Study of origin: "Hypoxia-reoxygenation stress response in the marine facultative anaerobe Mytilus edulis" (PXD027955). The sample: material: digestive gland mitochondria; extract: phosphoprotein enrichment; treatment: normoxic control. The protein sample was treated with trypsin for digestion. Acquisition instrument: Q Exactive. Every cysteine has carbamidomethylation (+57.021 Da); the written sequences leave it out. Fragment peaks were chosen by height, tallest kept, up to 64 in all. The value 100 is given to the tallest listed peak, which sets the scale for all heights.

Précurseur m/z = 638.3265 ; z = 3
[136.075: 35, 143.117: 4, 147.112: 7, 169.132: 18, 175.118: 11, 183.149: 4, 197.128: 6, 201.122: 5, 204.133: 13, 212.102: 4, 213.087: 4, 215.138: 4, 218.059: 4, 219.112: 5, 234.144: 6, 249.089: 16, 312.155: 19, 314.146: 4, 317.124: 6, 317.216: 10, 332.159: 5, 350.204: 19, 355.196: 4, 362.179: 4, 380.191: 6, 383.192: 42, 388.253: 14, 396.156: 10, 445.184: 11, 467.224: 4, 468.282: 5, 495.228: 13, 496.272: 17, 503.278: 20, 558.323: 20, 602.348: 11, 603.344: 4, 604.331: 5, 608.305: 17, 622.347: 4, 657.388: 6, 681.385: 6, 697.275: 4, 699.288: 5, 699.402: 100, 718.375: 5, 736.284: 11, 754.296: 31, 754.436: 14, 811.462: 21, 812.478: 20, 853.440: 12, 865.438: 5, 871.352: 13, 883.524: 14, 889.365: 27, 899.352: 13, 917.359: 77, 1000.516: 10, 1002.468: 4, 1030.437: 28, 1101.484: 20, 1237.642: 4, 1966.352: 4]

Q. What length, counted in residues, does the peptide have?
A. Residue count: 18.

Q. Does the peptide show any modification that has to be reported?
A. Negative.

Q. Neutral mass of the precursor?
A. Neutral mass: 1911.958 Da; formula: (m/z − 1.00728) × 3.

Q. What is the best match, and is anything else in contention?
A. ELHSDDGYLALPVDALGK (very high, 99%)

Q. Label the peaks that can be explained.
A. 147.112 y1 +K, 204.133 y2 +G, 317.216 y3 +L, 388.253 y4 +A, 503.278 y5 +D, 602.348 y6 +V, 699.402 y7 +P, 350.204 y7++, 812.478 y8 +L, 883.524 y9 +A, 380.191 b3 +ELH, 467.224 b4 +S, 697.275 b6 +DD, 754.296 b7 +G, 917.359 b8 +Y, 1030.437 b9 +L, 1101.484 b10 +A, 681.385 y7-H2O, 362.179 b3-H2O, 736.284 b7-H2O, 899.352 b8-H2O, 215.138 a2, 889.365 a8, 169.132 internal-PV-CO, 197.128 internal-PV, 312.155 internal-PVD, 383.192 internal-PVDA, 496.272 internal-PVDAL, 136.075 immonium Y

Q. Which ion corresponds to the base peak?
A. m/z 699.402 is identified as y7, representing the last 7 residues (PVDALGK), charge 1+.

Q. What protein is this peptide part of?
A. IgGFc-binding protein N-terminal domain-containing protein (MEDL_1194, A0A8S3PQQ0), residues 104 to 121.